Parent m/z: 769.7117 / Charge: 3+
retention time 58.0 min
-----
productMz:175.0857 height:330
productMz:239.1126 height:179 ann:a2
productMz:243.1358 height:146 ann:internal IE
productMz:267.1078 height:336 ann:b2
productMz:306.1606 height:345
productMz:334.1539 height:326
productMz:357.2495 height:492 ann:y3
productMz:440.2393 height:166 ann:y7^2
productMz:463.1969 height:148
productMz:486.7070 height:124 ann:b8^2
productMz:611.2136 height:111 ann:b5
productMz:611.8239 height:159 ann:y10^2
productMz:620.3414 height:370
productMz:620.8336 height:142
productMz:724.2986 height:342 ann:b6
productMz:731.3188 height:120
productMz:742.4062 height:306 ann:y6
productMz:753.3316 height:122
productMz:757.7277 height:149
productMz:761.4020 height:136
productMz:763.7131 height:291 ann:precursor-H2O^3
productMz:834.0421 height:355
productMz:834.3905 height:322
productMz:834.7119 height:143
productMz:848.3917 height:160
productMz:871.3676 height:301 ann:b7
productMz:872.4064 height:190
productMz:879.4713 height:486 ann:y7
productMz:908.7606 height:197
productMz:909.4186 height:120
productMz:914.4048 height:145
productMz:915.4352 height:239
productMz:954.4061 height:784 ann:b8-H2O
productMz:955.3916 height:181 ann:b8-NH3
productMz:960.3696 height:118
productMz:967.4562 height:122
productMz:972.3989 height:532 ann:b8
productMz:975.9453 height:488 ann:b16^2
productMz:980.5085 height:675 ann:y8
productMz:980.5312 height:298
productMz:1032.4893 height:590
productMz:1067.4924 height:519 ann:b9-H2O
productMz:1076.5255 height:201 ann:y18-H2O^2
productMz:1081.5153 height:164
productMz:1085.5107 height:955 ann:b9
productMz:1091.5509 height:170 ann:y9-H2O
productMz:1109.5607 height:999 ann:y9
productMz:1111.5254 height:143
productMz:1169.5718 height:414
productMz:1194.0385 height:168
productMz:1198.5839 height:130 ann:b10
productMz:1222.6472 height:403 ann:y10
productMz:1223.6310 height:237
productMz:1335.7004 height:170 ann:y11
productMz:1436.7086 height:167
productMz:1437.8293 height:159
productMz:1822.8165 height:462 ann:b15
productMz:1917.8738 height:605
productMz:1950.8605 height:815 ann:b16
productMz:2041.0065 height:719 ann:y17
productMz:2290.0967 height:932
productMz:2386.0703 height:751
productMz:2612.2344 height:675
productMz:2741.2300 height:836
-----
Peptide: HENDDLFTLIETHEQQPLK
Est. probability: 0.99
Close rivals: -
PTMs: none
Calculated mass: 2306.1179 Da
Intensity explained: 53%
Backbone bonds with an ion: 12 of 18
Taxon: Drosophila melanogaster

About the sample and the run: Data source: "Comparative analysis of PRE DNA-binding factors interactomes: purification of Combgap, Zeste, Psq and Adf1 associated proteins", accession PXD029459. Species sampled: Drosophila melanogaster. Affinity purification coupled to mass spectrometry was used to identify proteins associated with four Polycomb Response Element DNA-binding factors (Combgap, Psq, Zeste and Adf1) in Drosophila. Nuclear extracts from S2 cells were immunoprecipitated with polyclonal antibodies against each factor or with non-immune rabbit IgG as a control, each in triplicate. The sample: strain: S2 cells; material: nuclear extract; extract: immunoprecipitation eluate. The proteins underwent trypsin digestion. MS instrument: Orbitrap Fusion Lumos.